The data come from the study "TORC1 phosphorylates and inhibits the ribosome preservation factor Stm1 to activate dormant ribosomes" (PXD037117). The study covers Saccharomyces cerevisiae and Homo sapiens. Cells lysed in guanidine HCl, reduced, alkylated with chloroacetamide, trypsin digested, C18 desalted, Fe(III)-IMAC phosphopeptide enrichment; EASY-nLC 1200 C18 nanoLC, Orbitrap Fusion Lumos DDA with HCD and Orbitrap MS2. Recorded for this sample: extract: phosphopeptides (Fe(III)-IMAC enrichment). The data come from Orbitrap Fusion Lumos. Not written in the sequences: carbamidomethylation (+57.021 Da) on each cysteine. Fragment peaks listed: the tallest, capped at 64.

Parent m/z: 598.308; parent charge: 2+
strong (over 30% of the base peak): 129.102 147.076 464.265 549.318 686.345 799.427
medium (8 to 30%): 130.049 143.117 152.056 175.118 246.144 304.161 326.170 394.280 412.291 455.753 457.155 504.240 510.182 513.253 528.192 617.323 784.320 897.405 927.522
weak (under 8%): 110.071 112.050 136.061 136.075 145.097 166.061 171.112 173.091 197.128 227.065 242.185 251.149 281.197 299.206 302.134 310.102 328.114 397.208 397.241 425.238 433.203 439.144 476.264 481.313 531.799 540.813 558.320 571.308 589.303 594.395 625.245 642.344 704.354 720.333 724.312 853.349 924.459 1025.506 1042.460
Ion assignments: 143.117 (a2), 171.112 (b2), 175.118 (y1), 242.185 (IK internal), 281.197 (b3-18), 299.206 (b3), 304.161 (y2), 394.280 (b4-18), 412.291 (b4), 433.203 (y3), 464.265 (y8-98^2), 481.313 (b5-98), 504.240 (y4), 513.253 (y8^2), 549.318 (p-98^2), 589.303 (p-18^2), 594.395 (b6-98), 617.323 (y5), 686.345 (y6-98), 784.320 (y6), 799.427 (y7-98), 897.405 (y7), 927.522 (y8-98), 1025.506 (y8)
Putative IDs: {"GIKLS[+79.9663]IAEER": "99%"}
Chemical formula: C48H87N14O19P | Matched intensity: 61% | Backbone bonds with an ion: 8 of 9 | Observed mass: 1194.601 Da | Residues the ladder does not order: G1-I2